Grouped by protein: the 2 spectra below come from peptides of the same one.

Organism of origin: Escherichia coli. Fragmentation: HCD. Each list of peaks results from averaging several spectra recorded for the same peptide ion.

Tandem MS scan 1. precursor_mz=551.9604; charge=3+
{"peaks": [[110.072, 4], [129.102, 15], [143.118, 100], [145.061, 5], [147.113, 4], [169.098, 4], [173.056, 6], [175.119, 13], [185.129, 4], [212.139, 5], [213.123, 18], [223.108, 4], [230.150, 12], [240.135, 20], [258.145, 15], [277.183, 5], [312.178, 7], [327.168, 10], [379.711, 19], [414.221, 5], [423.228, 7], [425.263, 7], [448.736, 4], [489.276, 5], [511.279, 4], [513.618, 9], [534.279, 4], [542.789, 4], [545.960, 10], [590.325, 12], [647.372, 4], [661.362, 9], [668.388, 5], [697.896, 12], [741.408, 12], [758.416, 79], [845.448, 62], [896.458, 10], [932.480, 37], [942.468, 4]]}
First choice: DGSTERINLDKIHR 99%
Fragment annotation: 175.12 is y1, 697.90 is y11++, 741.41 is y12++, 545.96 is precursor-H2O+++, 513.62 is y13+++, 425.26 is y3, 312.18 is y2, 173.06 is b2, 668.39 is y5, 145.06 is a2, 277.18 is y4++, 647.37 is y10++, 110.07 is immonium H

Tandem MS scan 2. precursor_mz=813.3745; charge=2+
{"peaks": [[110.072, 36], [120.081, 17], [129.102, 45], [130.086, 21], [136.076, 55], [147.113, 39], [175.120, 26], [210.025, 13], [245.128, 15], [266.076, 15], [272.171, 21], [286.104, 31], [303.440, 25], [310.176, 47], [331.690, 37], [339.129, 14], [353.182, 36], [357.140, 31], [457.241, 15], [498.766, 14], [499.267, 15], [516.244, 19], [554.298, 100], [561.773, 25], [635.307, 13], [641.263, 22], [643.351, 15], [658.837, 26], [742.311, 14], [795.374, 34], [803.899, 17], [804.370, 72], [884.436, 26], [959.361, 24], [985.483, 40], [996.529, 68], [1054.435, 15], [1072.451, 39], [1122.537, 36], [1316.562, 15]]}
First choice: (ac)-GGEAFHTGC(cam)IPFYK 99%
Fragment annotation: 554.30 is y4, 804.37 is precursor-H2O++, 136.08 is immonium Y, 310.18 is y2, 129.10 is y1-H2O, 985.48 is y8, 1072.45 is b10, 147.11 is y1, 110.07 is immonium H, 1122.54 is y9, 357.14 is b4, 286.10 is b3, 884.44 is y7, 561.77 is y9++, 959.36 is b9, 641.26 is b6, 130.09 is y1-NH3, 120.08 is immonium F, 1054.44 is b10-H2O, 245.13 is int. PF, 457.24 is y3, 1316.56 is b12, 339.13 is b4-H2O, 742.31 is b7, 635.31 is y10++

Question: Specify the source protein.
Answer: Ribonucleoside-diphosphate reductase 1 subunit alpha (nrdA, P00452).

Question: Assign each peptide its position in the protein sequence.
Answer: DGSTERINLDKIHR (11-24), GGEAFHTGCIPFYK (270-283).

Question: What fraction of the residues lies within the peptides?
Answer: They cover 28 of 761 residues (4%).